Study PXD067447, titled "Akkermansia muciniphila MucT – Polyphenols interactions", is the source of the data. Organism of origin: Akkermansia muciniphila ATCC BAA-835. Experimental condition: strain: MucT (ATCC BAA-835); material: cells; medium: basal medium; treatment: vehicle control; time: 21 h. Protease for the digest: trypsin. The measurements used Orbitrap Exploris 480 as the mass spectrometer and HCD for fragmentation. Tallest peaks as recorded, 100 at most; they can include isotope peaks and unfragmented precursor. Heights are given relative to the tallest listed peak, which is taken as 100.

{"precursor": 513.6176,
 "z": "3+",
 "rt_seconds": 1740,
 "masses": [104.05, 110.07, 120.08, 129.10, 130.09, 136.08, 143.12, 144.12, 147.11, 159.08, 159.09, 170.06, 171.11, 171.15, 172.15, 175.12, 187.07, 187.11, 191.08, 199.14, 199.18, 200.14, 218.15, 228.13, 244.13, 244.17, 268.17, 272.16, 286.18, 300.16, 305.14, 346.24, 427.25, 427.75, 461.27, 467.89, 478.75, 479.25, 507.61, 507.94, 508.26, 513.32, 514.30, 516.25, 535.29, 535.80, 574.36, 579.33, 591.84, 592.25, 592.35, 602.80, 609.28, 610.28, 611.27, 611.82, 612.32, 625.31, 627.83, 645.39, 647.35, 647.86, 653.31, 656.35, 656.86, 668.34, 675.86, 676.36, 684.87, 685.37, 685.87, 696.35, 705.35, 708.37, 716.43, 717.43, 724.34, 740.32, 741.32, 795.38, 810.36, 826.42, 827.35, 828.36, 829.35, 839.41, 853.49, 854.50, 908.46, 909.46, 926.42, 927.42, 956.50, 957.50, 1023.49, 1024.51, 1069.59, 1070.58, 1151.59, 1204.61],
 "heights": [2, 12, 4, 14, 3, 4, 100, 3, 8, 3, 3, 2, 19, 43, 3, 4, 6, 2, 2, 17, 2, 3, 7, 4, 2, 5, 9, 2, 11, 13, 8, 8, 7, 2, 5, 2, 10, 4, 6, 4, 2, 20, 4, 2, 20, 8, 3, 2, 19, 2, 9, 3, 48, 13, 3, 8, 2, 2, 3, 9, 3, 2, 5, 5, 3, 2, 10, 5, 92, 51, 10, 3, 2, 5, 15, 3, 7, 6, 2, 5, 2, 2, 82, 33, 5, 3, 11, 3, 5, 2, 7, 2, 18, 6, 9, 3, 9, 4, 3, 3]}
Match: GIGEILCHAAIDKAK
Match probability: 99%
Formula: C67H115N19O20S
Theoretical neutral mass: 1537.8286 Da
Intensity explained: 55%
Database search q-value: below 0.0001
Taxon: Akkermansia muciniphila
Precursor neutral mass: 1537.831 Da
Order not fixed by the main ion series: G1-I2
Peak labels:
147.11,y1
218.15,y2
346.24,y3
461.27,y4
574.36,y5
645.39,y6
716.43,y7
853.49,y8
427.25,y8^2
956.50,y9
478.75,y9^2
1069.59,y10
535.29,y10^2
591.84,y11^2
656.35,y12^2
684.87,y13^2
171.11,b2
228.13,b3
129.10,y1-H2O
130.09,y1-NH3
647.35,y12-H2O^2
675.86,y13-H2O^2
668.34,b7-H2O
143.12,a2
200.14,a3
507.61,precursor-H2O^3
159.08,int GE-CO
187.07,int GE
244.13,int DK
300.16,int IGE
110.07,H immonium
144.12,a2 13C
427.75,y8^2 13C
479.25,y9^2 13C
535.80,y10^2 13C
647.86,y12-H2O^2 13C
656.86,y12^2 13C
676.36,y13-H2O^2 13C
685.37,y13^2 13C
685.87,y13^2 13C2
717.43,y7 13C
854.50,y8 13C
957.50,y9 13C
1070.58,y10 13C
Another precursor seems to contribute: VVSMPSFCR (2+, m/z 513.25): y1 175.12, b2 199.14, b3 286.18, y5 609.28, y6 740.32, y7 827.35, y8 926.42